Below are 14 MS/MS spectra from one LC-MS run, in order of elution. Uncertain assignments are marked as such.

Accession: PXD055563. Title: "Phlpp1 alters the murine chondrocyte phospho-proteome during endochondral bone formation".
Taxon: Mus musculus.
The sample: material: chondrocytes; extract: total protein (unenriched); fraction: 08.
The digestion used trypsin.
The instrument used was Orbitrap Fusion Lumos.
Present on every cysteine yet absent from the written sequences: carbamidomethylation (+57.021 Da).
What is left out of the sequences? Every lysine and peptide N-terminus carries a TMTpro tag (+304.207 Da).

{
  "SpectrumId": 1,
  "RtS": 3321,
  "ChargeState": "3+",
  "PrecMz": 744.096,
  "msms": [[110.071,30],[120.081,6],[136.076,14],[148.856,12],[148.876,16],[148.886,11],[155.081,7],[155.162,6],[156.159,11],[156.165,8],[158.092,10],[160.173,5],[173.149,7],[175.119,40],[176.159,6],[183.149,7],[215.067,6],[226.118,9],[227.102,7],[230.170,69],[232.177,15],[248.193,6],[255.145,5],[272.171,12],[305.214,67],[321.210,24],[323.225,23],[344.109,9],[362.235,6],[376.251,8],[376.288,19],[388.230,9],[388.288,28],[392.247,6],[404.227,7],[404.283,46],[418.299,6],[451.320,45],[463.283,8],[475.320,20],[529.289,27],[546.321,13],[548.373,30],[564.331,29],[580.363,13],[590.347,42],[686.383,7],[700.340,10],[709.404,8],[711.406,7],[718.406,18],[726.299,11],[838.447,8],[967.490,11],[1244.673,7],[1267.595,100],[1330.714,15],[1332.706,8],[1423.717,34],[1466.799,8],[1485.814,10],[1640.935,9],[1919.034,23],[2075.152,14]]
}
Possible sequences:
1) VAN(deam)QIKEEEEK	near certain, 99%
Mods: deamidation on N3 | Elemental formula: C79[13C]21H167N17[15N]6O32 | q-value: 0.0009 | Taxon: Mus musculus | Order not shown by the fragments: I5-K6
Fragment assignments:
mz,ion
305.214,whole tag
376.288,a1
404.283,b1
451.320,y1
475.320,b2
580.363,y2
590.347,b3
709.404,y3
718.406,b4
838.447,y4
967.490,y5
1640.935,y8

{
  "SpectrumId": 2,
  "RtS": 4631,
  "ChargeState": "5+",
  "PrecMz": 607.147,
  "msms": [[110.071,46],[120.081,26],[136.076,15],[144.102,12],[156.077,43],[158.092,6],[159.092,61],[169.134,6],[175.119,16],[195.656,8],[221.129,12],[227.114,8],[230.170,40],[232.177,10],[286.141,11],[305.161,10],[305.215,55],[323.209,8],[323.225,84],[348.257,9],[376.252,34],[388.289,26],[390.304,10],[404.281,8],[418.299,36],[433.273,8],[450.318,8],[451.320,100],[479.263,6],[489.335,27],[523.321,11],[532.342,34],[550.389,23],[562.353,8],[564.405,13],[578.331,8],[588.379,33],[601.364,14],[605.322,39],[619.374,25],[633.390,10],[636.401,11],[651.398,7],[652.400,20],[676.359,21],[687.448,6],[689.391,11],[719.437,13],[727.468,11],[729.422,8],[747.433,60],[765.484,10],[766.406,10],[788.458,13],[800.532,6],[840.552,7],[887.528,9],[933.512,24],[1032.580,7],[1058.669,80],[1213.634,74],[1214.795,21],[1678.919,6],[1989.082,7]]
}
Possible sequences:
1) GAGDAMENGKP(ox)GPVQVVLVHK	toss-up, 50%
2) GAGDAM(ox)ENGKPGPVQVVLVHK	long shot, 35%
3) something else	long shot, 15%
Taxon: Mus musculus
Fragment assignments, assuming the first:
mz,ion
110.071,imm. H
305.215,whole tag
433.273,b2
451.320,y1
523.321,int. PVQVV
588.379,y2
605.322,b4
676.359,b5
687.448,y3
800.532,y4

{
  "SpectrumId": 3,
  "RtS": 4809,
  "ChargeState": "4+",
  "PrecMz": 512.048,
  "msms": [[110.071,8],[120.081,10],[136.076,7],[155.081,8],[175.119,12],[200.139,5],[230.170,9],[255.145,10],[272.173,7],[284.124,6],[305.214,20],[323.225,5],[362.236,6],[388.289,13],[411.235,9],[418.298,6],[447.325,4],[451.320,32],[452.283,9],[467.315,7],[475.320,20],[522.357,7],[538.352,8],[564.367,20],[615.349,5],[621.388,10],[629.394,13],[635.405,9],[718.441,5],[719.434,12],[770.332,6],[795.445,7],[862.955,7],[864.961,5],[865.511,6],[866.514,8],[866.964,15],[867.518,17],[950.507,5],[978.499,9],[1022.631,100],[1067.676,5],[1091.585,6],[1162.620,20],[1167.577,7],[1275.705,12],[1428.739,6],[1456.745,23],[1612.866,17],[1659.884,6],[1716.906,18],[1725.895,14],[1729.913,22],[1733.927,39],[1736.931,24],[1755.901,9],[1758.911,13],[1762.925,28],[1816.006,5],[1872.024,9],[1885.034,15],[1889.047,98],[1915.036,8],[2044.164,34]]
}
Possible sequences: not identified

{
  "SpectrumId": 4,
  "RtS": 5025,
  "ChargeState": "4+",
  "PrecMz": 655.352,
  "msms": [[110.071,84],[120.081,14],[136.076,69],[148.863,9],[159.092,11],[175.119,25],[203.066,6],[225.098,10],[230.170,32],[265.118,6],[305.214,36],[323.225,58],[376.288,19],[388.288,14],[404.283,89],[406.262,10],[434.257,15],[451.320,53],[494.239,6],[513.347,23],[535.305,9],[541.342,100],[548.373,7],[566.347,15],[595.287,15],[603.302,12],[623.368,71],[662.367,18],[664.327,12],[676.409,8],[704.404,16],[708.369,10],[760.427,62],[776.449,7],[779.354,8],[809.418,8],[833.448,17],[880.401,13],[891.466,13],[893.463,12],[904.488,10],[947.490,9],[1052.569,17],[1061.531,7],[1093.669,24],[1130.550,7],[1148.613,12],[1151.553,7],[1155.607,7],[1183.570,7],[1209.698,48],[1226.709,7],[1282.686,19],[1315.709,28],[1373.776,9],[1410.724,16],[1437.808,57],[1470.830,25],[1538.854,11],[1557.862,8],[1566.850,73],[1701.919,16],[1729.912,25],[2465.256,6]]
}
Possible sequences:
1) EHFEKWGTLTDCVVMR selected as M+2	likely, 65%
2) something else	long shot, 35%
Fragment assignments:
mz,ion
110.071,imm. H
120.081,imm. F
159.092,imm. W
175.119,y1
305.214,whole tag
406.262,a1
434.257,b1
664.327,y5
779.354,y6
880.401,y7
1151.553,y10

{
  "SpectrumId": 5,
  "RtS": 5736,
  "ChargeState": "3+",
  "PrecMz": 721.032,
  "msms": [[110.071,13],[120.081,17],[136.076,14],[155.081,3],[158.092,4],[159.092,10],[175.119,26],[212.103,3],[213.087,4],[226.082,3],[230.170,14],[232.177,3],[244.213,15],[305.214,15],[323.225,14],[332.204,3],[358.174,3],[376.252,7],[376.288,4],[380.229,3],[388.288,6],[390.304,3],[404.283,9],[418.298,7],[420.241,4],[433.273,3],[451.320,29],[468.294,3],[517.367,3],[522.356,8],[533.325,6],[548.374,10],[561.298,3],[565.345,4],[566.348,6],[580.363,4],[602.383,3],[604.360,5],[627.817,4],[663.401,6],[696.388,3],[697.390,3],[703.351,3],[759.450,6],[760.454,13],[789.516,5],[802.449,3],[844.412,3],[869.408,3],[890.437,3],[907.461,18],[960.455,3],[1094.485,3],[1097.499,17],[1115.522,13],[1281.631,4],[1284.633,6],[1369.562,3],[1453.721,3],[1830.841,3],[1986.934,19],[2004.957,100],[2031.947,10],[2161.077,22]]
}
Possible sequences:
1) QTNLENLDQAFSVAER plus a sodium ion in place of a proton (+21.982 Da), site not determined	toss-up, 40%
2) something else	toss-up, 60%
Fragment assignments:
mz,ion
120.081,imm. F
158.092,y1-NH3
175.119,y1
305.214,whole tag
358.174,y3-NH3
433.273,b1
561.298,y5
890.437,y8-NH3
907.461,y8
1453.721,b10
2161.077,p

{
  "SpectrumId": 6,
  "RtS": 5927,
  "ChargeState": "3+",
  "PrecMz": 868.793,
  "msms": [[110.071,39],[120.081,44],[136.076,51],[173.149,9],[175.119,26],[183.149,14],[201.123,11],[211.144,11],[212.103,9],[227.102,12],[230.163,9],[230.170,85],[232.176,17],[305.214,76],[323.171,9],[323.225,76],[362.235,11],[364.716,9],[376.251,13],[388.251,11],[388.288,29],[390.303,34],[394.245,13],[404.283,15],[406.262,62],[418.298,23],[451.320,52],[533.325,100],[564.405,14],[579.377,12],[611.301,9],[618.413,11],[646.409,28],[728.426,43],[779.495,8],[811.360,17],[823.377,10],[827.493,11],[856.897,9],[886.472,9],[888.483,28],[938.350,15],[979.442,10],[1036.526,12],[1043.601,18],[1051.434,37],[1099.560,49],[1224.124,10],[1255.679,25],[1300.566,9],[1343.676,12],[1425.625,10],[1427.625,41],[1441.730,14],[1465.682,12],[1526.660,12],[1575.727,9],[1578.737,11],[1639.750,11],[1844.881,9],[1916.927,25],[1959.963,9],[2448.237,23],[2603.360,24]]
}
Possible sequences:
1) IDLPEYQGEPDEISIQK and a sodium ion in place of a proton (+21.982 Da), position not fixed by the fragments	very likely, 90%
Taxon: Mus musculus
Fragment assignments:
mz,ion
136.076,imm. Y
305.214,whole tag
390.303,a1
418.298,b1
451.320,y1
533.325,b2
579.377,y2
618.413,a3
646.409,b3
779.495,y4
1036.526,y15^2+
1043.601,y6
1255.679,y8
1844.881,y13-NH3

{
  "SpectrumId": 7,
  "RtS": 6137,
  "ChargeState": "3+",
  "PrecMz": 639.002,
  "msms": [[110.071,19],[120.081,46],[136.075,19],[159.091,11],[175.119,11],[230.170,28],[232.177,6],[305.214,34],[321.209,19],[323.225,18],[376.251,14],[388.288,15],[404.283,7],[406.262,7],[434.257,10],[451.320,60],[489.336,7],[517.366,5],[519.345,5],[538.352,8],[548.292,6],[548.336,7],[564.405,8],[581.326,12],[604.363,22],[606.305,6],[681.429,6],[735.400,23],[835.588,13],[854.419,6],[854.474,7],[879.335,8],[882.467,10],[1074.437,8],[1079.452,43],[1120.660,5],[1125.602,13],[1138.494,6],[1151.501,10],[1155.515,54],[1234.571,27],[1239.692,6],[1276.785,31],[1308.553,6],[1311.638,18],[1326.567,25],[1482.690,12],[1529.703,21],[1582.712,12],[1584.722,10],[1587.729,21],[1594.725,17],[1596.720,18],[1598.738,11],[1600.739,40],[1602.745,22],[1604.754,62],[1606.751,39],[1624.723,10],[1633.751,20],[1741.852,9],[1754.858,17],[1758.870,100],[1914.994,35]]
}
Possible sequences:
1) ALDTMNFDVMK + a sodium ion in place of a proton (+21.982 Da) (site open)	very likely, 90%
Taxon: Mus musculus
Fragment assignments:
mz,ion
120.081,imm. F
305.214,whole tag
376.251,b1
451.320,y1
489.336,b2
604.363,b3
681.429,y3
1234.571,b8
1311.638,y8
1914.994,p

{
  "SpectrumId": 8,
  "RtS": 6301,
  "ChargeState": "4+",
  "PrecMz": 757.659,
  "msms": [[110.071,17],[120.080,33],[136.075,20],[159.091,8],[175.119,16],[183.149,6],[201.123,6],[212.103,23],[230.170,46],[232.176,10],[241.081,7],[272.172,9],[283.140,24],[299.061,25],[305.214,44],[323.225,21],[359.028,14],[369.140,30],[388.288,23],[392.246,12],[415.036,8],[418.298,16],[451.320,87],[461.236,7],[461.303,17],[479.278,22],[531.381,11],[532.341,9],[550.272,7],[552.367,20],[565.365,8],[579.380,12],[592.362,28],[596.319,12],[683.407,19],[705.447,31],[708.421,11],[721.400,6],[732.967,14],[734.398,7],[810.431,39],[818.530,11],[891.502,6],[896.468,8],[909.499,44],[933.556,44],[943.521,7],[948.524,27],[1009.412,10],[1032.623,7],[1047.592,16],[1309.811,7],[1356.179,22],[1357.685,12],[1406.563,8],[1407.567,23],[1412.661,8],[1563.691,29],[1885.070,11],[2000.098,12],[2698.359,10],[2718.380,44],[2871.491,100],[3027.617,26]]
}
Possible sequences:
1) SSILLDVKPWDDETDMTK and a sodium ion in place of a proton (+21.982 Da), position not fixed by the fragments	very likely, 90%
Fragment assignments:
mz,ion
159.091,imm. W
305.214,whole tag
392.246,b1
451.320,y1
479.278,b2
552.367,y2
592.362,b3
683.407,y3
705.447,b4
732.967,b8^2+
818.530,b5
933.556,b6
1032.623,b7
1563.691,y10
1885.070,b11
2000.098,b12
3027.617,p

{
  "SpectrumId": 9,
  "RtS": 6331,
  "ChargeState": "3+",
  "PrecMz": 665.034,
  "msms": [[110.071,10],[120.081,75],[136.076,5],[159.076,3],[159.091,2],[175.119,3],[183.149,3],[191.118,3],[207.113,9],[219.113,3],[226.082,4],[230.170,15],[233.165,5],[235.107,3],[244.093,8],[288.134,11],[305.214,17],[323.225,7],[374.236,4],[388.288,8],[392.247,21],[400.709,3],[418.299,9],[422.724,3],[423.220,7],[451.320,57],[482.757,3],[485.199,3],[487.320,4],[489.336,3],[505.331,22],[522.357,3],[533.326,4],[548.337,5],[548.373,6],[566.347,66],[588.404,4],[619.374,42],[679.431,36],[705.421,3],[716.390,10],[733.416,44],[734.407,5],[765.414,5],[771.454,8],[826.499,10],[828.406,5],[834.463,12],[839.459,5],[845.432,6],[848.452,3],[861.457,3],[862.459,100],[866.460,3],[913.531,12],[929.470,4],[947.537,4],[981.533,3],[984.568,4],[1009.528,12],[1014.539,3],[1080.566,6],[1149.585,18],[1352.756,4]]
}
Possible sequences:
1) SLNNQ(deam)FASFIDK	likely, 70%
2) SLNN(deam)QFASFIDK	long shot, 30%
Fragment assignments, assuming the first:
mz,ion
120.081,imm. F
159.076,int. AS
191.118,int. FA-CO
207.113,int. SF-CO
219.113,int. FA
235.107,int. SF
244.093,int. NQ(deam)
305.214,whole tag
392.247,b1
451.320,y1
487.320,b2-H2O
505.331,b2
548.337,y2-H2O
566.347,y2
619.374,b3
679.431,y3
705.421,a4
716.390,b4-NH3
733.416,b4
826.499,y4
834.463,a5
845.432,b5-NH3
862.459,b5
913.531,y5
981.533,a6
984.568,y6
1009.528,b6
1080.566,b7
1149.585,b8-H2O

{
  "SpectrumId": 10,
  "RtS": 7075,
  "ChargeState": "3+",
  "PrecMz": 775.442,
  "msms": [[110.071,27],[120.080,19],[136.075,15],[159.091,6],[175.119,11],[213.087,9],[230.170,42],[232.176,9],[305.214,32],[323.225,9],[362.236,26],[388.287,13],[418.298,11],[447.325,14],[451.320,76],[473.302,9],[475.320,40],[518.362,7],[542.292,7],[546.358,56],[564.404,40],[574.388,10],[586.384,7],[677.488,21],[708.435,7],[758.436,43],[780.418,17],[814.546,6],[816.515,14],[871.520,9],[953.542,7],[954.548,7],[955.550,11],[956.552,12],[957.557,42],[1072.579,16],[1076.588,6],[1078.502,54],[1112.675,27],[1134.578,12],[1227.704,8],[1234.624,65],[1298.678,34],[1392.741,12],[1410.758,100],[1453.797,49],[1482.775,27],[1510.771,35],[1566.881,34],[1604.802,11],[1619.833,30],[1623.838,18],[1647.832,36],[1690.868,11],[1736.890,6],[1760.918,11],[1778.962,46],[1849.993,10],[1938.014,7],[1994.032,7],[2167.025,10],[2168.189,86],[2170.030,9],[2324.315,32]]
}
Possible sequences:
1) GLAPDLPEDLYHLIK + a sodium ion in place of a proton (+21.982 Da) (site open)	very likely, 90%
Taxon: Mus musculus
Fragment assignments:
mz,ion
110.071,imm. H
136.075,imm. Y
213.087,int. PD
305.214,whole tag
362.236,b1
447.325,a2
451.320,y1
475.320,b2
518.362,a3
546.358,b3
564.404,y2
677.488,y3
758.436,b5
814.546,y4
871.520,b6
1227.704,y7
1234.624,b9
1453.797,y9
1482.775,a11
1510.771,b11
1566.881,y10
1619.833,a12
1647.832,b12
1760.918,b13
1778.962,y12
1849.993,y13
2324.315,p

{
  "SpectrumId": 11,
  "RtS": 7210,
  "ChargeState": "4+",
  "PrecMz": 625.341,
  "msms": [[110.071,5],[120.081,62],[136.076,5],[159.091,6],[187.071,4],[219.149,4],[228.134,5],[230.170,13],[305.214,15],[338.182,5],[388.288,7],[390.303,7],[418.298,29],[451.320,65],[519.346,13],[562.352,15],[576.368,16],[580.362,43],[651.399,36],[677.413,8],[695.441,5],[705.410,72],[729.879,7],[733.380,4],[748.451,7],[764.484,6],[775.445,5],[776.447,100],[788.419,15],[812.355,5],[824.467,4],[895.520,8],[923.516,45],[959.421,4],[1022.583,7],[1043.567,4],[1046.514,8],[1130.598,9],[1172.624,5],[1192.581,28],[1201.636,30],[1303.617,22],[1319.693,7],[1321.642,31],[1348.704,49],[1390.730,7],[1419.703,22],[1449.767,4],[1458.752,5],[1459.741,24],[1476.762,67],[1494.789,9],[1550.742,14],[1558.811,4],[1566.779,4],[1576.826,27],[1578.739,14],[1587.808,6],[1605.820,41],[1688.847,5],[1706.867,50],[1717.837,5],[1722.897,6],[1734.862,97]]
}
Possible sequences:
1) ITGEAFVQFASQELAEK, carrying a sodium ion in place of a proton (+21.982 Da) at an undetermined site	very likely, 90%
Taxon: Mus musculus
Fragment assignments:
mz,ion
120.081,imm. F
187.071,int. GE
228.134,int. VQ
305.214,whole tag
390.303,a1
418.298,b1
451.320,y1
519.346,b2
562.352,y2-H2O
576.368,b3
580.362,y2
651.399,y3
677.413,a4
705.410,b4
729.879,y10-H2O^2+
748.451,a5
764.484,y4
776.447,b5
788.419,y11^2+
895.520,a6
923.516,b6
1022.583,b7
1043.567,y6
1130.598,y7
1201.636,y8
1348.704,y9
1458.752,y10-H2O
1459.741,y10-NH3
1476.762,y10
1558.811,y11-NH3
1706.867,a13
1717.837,b13-NH3
1722.897,y12
1734.862,b13

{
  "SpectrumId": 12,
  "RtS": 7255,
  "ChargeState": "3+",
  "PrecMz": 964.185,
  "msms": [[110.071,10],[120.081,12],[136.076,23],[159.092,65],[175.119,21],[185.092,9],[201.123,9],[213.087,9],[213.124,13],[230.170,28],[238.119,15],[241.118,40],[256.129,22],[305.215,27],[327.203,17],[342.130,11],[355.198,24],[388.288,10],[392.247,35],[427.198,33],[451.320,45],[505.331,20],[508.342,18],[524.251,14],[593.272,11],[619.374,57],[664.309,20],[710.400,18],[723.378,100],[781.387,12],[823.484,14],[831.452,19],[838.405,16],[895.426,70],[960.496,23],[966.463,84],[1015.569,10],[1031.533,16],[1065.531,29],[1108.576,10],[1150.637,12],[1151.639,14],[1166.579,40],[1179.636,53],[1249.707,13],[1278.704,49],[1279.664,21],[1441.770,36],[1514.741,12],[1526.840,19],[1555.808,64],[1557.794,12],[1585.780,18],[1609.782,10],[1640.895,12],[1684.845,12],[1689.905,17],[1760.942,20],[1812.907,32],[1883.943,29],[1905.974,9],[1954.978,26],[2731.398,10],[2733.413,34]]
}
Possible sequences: no peptide assigned

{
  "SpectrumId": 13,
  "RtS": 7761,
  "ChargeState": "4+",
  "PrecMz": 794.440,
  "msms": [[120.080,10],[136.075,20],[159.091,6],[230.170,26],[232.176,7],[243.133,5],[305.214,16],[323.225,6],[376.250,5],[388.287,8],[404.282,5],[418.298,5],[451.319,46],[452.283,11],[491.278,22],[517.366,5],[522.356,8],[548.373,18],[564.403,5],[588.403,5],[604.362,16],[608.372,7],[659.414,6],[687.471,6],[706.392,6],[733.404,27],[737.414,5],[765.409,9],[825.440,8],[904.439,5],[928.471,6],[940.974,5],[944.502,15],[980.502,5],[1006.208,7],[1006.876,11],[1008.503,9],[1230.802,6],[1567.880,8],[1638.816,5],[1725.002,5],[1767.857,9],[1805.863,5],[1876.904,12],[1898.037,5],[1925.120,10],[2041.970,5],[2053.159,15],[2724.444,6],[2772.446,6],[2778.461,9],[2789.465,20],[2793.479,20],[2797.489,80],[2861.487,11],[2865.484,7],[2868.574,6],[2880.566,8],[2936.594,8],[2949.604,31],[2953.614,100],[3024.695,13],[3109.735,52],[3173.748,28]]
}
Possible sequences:
1) ADLEM(ox)QIESLTEELAYLKK + a sodium ion in place of a proton (+21.982 Da) (site open)	very likely, 90%
Taxon: Homo sapiens
Fragment assignments:
mz,ion
136.075,imm. Y
305.214,whole tag
376.250,b1
451.319,y1
491.278,b2
604.362,b3
733.404,b4
944.502,b6-CH4SO
980.502,a6
1008.503,b6
1230.802,y5
1638.816,b12-CH4SO
1725.002,y9
1767.857,b13-CH4SO
1925.120,y11
2724.444,b18

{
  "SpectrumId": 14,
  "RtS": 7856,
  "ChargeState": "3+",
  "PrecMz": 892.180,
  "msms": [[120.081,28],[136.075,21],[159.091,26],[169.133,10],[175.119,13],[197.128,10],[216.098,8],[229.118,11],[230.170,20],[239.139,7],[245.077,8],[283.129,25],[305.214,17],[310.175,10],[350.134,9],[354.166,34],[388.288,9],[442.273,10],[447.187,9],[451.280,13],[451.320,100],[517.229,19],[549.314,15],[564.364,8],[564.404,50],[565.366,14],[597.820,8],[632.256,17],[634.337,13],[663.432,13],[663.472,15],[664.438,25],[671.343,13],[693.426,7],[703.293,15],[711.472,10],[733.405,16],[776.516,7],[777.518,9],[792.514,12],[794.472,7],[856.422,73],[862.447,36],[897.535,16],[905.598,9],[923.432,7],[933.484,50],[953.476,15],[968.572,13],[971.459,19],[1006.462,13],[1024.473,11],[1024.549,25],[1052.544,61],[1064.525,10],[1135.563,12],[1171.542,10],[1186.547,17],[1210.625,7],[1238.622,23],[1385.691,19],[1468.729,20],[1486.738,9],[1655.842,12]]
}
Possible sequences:
1) HNN(deam)GQPVWFTLGILEVLK	very likely, 85%
2) HN(deam)NGQPVWFTLGILEVLK	long shot, 10%
Mods: deamidation on N3 | Elemental formula: C113[13C]14H198N26[15N]4O32 | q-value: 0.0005 | Taxon: Mus musculus | Order not shown by the fragments: N2-N3, G4-Q5, L11-I13
Fragment assignments, assuming the first:
mz,ion
120.081,imm. F
159.091,imm. W
169.133,int. PV-CO
197.128,int. PV
229.118,int. EV
305.214,whole tag
442.273,b1
451.320,y1
564.404,y2
663.472,y3
671.343,b3
792.514,y4
856.422,b5
905.598,y5
953.476,b6
1024.549,a7
1052.544,b7
1210.625,a8
1238.622,b8
1385.691,b9
1468.729,b10-H2O
1486.738,b10